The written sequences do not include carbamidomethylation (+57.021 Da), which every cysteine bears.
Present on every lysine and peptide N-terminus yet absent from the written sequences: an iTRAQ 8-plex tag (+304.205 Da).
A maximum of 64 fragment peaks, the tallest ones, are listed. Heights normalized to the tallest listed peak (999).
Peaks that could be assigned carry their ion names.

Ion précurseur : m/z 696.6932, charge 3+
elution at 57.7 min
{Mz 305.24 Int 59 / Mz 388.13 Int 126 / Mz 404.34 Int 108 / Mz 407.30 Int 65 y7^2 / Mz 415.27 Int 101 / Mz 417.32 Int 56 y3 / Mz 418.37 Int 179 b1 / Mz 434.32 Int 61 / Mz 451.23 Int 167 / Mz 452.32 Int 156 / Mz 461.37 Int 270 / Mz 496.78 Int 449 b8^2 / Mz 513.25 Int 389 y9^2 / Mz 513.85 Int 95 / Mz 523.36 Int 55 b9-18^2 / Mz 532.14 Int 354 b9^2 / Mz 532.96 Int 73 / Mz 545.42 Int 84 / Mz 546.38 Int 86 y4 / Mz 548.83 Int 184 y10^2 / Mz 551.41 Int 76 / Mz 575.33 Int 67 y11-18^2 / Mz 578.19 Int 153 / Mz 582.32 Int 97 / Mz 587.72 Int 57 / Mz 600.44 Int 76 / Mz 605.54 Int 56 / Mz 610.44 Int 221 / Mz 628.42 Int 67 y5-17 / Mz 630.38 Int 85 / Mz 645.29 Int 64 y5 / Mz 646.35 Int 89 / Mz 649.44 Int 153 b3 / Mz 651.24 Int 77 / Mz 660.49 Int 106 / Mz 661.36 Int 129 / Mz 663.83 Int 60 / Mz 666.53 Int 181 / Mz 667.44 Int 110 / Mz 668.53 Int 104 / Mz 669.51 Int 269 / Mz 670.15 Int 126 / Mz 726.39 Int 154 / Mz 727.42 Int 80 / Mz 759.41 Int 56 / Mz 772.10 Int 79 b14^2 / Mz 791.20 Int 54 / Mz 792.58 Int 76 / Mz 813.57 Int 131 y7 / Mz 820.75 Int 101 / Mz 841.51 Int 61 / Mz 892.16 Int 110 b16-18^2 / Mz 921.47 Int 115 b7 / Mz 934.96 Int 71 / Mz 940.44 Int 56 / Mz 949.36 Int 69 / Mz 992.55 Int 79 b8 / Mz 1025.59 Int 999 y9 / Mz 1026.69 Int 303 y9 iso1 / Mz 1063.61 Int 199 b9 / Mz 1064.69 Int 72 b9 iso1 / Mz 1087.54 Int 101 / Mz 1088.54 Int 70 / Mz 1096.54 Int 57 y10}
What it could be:
1. LCASGAGAAPDPAVEEIR: 99%
Modified residues: only the fixed ones
Chemical formula: C81[13C]7H146N25[15N]O30S
Mass error: -2.2 ppm
Intensity explained: 50%
Cleavages seen: 9 of 17
Source protein: Cytosolic Fe-S cluster assembly factor NUBP1 (Nubp1, Q5I0L4)
Position in protein: 30-47
Neutral mass: 2087.058 Da
Stretches of unproven order: C2-A3, S4-G7, P10-D11, P12-A13, E16-R18

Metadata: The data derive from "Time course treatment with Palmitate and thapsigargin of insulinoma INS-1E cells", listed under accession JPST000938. Sample species: Rattus rattus. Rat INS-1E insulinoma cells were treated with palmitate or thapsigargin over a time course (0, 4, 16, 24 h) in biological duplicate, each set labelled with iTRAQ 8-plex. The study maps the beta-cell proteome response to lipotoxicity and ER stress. Sample details: material: INS-1E insulinoma cells; strain: INS-1E. Digestion of the proteins employed trypsin. Instrument: LTQ Orbitrap Velos, CID. Fragment masses are of low resolution, good to about 0.5 m/z.